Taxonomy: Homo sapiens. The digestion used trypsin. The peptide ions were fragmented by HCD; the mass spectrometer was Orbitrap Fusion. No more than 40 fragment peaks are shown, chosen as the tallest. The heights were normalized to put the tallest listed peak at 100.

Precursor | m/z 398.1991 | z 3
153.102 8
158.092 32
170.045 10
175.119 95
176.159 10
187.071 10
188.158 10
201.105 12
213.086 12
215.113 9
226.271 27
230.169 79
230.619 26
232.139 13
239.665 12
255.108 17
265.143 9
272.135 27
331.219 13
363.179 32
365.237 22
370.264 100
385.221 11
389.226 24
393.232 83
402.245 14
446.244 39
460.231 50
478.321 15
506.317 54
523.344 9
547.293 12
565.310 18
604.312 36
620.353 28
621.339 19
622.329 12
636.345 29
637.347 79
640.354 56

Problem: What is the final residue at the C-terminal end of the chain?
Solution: It is arginine (R).

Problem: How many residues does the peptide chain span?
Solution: The peptide has 9 residues.

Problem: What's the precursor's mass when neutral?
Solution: 1191.575 Da, the result of (m/z minus 1.00728) times 3.

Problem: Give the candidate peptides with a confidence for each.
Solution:
1) [+229.1629]-TDTGEPMGR (0.99)

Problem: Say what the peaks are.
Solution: 158.092 = y1-NH3 | 175.119 = y1 | 215.113 = y2-NH3 | 230.169 = intact tag | 230.619 = y4 2+ | 232.139 = y2 | 331.219 = b1 | 363.179 = y3 | 446.244 = b2 | 460.231 = y4 | 547.293 = b3 | 604.312 = b4

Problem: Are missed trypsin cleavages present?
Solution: No, none.

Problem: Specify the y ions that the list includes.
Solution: y1, y2, y3 and y4.

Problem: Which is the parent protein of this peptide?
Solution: Heat shock protein HSP 90-alpha (HSP90AA1, P07900), residues 174 to 182.